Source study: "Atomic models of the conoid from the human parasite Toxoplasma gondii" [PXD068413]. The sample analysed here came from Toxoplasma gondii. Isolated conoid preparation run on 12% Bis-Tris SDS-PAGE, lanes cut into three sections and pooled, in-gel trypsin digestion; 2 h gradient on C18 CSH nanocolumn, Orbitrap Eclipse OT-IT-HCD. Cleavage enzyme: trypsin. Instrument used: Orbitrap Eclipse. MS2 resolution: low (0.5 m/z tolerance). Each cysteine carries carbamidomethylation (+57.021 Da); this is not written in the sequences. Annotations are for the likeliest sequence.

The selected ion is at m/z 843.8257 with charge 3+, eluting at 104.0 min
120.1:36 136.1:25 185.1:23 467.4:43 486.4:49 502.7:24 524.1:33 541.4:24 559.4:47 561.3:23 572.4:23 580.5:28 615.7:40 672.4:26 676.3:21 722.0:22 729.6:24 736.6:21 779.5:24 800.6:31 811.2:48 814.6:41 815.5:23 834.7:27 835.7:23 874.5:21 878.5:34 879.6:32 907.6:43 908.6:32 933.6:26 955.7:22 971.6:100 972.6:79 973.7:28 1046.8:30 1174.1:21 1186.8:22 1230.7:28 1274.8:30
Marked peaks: 561.3 (y5+), 874.5 (y8+), 971.6 (y9+), 486.4 (y9++), 1186.8 (y11+), 185.1 (b2+), 1046.8 (b10+), 524.1 (b10++), 559.4 (b11++), 1230.7 (b12+), 615.7 (b12++), 672.4 (b13++), 972.6 (y9+ M+1)
Proposed sequence: LAPADLRLPVALLSQPSLLAM(+15.99)APR
Posterior probability: 90%
Modified residues: oxidation on M21
Monoisotopic mass: 2528.4513 Da
Precursor error: +1.6 ppm
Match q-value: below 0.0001
Source protein: Uncharacterized protein (TGME49_268260, S8F0U0)
Observed mass: 2528.455 Da
Residues whose order the peaks leave open: L1-A2, P3-V10, S14-Q15, S17-L19, A20-R24